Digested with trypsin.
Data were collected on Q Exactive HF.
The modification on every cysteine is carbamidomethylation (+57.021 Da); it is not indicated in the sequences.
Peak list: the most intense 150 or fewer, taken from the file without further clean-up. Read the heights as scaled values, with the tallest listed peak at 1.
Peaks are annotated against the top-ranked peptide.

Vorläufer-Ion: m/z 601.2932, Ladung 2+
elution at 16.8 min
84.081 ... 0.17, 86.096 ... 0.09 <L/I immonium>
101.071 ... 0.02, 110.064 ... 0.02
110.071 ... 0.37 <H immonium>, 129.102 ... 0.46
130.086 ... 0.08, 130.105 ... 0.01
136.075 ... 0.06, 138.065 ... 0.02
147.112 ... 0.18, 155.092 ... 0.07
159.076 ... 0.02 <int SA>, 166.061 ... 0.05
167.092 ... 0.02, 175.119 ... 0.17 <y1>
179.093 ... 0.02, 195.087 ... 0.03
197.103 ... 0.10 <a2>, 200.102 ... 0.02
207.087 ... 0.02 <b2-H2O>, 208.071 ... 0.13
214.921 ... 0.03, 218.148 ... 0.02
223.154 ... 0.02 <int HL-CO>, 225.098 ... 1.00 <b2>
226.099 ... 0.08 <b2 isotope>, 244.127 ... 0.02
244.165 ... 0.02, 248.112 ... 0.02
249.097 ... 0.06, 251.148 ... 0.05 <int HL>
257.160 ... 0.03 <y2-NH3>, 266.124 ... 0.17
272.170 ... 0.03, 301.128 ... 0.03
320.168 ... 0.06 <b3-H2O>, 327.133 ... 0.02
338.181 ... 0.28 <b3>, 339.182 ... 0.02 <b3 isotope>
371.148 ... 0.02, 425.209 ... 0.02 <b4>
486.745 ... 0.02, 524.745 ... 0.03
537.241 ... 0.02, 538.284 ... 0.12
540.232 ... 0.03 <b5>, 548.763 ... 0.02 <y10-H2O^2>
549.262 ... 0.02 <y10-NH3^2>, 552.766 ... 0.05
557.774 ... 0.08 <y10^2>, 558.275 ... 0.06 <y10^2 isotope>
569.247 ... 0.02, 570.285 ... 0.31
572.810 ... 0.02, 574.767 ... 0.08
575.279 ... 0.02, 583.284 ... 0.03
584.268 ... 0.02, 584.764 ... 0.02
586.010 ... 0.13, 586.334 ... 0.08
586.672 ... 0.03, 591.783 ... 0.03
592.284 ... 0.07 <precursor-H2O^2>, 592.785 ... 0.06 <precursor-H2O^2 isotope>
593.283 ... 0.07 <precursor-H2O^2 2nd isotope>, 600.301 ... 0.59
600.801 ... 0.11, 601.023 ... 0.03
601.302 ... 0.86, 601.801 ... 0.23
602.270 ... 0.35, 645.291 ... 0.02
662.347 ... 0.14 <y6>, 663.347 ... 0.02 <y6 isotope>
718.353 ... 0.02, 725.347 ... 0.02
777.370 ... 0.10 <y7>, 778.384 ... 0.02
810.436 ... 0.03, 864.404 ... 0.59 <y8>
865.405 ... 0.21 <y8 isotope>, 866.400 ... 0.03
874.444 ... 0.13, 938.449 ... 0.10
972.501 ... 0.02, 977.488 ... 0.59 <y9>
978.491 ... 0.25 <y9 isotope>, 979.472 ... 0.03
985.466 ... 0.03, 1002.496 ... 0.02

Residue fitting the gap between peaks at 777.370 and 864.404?
The spacing comes out at 87.034. That corresponds to serine (S), residue mass 87.032.

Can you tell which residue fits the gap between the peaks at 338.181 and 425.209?
The residue mass of serine (S) is 87.032, which matches the gap of 87.028.

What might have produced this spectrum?
SHLSDSAETVR
Conf.: 99%
Alternative assignments: nothing close

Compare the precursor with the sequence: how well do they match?
The calculated m/z equals 601.2940; accordingly, the error equals -1.4 ppm.

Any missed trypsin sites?
There are none.